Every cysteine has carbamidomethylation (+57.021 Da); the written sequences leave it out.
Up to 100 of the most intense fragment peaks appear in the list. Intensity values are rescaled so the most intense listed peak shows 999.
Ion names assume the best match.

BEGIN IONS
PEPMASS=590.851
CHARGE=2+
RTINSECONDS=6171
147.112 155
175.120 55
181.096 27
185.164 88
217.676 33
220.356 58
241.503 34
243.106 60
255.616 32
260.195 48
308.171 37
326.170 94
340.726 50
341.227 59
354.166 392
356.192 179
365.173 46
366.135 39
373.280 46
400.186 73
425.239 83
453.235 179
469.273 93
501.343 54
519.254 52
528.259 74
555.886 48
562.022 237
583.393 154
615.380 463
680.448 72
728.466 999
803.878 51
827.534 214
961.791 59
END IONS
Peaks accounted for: 728.466 y6; 615.380 y5; 354.166 b3; 827.534 y7; 356.192 internal LNQ; 453.235 b4; 147.112 y1; 326.170 a3; 469.273 internal LNQL; 425.239 a4; 243.106 internal NQ; 501.343 y4; 260.195 y2; 373.280 y3
ID: [Gln->pyro-Glu]-QELVLNQLIK
P(correct): 99%
Not ruled out: none in contention
Modified residues: cyclisation to pyroglutamate on the N-terminus; Molecular formula: C54H93N13O16; Share of listed intensity explained: 69%; Bonds covered: 7 of 9; From protein: HAUS augmin-like complex subunit 3 (HAUS3, Q68CZ6); Residues: 370-379

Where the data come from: Sample organism: Homo sapiens. Recorded for this sample: strain: NB4; material: cells; medium: RPMI-1640; method: label-free nanoLC-MS/MS, Q Exactive, Top10 HCD. Proteins were subjected to digestion with trypsin. Fragmentation mode: HCD.